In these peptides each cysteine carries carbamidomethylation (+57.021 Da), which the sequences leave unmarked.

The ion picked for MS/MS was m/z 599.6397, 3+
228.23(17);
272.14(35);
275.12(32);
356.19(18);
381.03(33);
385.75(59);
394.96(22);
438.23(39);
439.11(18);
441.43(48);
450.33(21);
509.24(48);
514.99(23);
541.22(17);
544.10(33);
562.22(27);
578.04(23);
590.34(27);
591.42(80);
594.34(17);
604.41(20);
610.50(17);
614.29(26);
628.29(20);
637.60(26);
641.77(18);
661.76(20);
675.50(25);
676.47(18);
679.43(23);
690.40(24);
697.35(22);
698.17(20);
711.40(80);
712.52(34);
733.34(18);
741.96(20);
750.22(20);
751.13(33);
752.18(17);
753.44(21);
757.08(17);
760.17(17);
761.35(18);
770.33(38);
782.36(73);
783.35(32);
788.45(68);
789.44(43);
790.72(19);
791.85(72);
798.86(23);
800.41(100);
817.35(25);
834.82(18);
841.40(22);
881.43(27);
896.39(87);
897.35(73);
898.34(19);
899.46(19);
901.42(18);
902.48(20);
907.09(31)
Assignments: y3 at 275.12, y4 at 438.23, y6 at 711.40, y6++ at 356.19, y7 at 782.36, y8 at 896.39, b5 at 541.22, b6 at 628.29, b7 at 788.45, b8 at 901.42, b10++ at 544.10, b7-H2O at 770.33, y6 13C at 712.52, y7 13C at 783.35, b7 13C at 789.44
Candidate: VVVKDSCINAICYGAK (confidence 99%)
PTMs: only the fixed ones
Monoisotopic mass: 1795.8961 Da
Intensity explained: 31%
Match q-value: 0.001
Protein match: Putative H/ACA ribonucleoprotein complex subunit 4 (dkc-1, O17919)
Location: 287-302

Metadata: The analysed material came from Caenorhabditis elegans. Recorded for this sample: strain: N2; genotype: wild type; material: whole worms; time: young adult; extract: amyloid enrichment (water-recovered, NaCl-precipitated insoluble fraction). The digest was prepared with trypsin. Measured on Orbitrap Fusion Lumos (HCD). Fragment m/z values are accurate only to about 0.5.